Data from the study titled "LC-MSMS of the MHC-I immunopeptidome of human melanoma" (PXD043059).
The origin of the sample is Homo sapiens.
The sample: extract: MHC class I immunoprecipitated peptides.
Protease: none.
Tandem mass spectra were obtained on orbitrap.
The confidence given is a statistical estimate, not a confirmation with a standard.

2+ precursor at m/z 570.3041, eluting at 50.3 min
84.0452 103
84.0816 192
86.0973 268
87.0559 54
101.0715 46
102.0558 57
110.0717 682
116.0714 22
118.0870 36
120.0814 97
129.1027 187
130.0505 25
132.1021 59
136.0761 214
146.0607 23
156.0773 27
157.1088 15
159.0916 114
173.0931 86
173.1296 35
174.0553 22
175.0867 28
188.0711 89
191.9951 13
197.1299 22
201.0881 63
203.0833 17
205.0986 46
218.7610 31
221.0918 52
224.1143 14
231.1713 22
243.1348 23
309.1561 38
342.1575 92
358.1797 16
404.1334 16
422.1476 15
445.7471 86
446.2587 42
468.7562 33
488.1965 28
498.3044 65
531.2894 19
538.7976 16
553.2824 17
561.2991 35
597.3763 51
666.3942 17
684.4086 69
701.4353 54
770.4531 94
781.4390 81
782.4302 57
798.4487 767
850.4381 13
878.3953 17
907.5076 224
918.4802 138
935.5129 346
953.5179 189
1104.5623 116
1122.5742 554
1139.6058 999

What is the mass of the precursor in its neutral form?
Using (m/z − 1.00728) × 2, the mass is 1138.594 Da.

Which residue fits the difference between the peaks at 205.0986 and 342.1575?
Gap of 137.0589 observed, consistent with residue mass 137.0589 for histidine (H).

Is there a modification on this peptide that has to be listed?
The answer is no.

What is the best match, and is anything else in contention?
1) RVLEVSNHW (secure)

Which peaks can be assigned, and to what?
E-H2O immonium 84.05 | L/I immonium 86.10 | N immonium 87.06 | E immonium 102.06 | H immonium 110.07 | W immonium 159.09 | y1 205.10 | y2 342.16 | b4 498.30 | prec-H2O++ 561.30 | b5 597.38 | b6-H2O 666.39 | b6 684.41 | a7 770.45 | b7 798.45 | b8-NH3 918.48 | b8 935.51 | prec 1139.61

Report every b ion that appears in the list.
b4, b5, b6, b7 and b8.

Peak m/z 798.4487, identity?
It is b7 at m/z 798.4487: the first 7 residues (RVLEVSN), charge 1+.

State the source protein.
Lysine-specific histone demethylase 2 (KDM1B, Q8NB78), residues 192 to 200.

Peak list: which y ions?
y1 and y2.